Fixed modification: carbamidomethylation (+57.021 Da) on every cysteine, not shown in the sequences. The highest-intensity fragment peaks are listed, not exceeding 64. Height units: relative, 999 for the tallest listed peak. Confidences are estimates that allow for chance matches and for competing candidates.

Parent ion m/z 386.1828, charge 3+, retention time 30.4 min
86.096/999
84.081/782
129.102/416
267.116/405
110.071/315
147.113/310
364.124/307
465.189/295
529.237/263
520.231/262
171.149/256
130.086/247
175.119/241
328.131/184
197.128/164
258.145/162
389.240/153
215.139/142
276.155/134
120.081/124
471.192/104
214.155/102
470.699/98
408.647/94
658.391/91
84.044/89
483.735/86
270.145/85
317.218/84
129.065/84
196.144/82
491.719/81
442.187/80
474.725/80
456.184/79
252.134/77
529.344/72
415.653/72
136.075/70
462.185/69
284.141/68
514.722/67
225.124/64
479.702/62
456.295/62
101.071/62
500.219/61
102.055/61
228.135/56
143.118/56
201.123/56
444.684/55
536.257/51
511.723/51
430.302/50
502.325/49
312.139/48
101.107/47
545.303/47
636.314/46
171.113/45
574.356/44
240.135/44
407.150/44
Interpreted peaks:
y1 147.113
y3 317.218
y4 430.302
y8++ 479.702
y9++ 529.237
y1-H2O 129.102
y1-NH3 130.086
y8-H2O++ 470.699
y8-NH3++ 471.192
y9-H2O++ 520.231
a2 171.149
imm. Q-NH3 84.044
imm. K-NH3 84.081
imm. L/I 86.096
imm. Q 101.071
imm. K 101.107
Top candidate: VVQCSDLGLK with a calcium ion in place of two protons (+37.947 Da); the site is not settled
Chance of being right: 90%
Protein's organism: Homo sapiens
Measured neutral mass: 1155.527 Da

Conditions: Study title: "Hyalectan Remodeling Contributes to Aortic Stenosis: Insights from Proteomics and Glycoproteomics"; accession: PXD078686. The sample material stems from Homo sapiens. Conditions of this sample: material: aortic valve leaflet; extract: 4 M guanidine hydrochloride extract (core matrisome), deglycosylated. The peptides come from proteins digested with trypsin. Note that the data were acquired on Q Exactive HF with HCD fragmentation.